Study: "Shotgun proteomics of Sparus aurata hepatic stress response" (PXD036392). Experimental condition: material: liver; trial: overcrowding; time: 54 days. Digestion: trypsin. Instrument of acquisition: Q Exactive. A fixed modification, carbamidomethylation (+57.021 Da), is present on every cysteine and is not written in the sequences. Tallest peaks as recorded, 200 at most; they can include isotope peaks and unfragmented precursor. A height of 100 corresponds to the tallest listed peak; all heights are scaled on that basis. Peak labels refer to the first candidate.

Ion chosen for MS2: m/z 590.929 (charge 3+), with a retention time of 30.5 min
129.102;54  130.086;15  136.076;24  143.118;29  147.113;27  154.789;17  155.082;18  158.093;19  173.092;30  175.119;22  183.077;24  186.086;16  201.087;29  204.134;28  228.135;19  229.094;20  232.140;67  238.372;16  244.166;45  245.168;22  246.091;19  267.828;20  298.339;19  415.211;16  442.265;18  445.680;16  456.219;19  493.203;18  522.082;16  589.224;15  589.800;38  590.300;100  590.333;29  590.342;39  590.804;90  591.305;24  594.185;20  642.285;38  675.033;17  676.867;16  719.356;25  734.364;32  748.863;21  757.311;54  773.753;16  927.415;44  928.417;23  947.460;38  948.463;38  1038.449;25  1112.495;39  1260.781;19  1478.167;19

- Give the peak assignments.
    129.10 y1-H2O
  130.09 y1-NH3
  147.11 y1
  173.09 a2
  183.08 b2-H2O
  201.09 b2
  204.13 y2
  456.22 y4
  642.29 y6
  757.31 y7
  927.42 y9
  928.42 y9 isotope
  1038.45 y10-NH3
  1112.50 y11

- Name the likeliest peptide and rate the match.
  EAVNNMGQGLDADHDGK, probability 99%

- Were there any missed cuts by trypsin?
  No missed cleavages.

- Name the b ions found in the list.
  b2.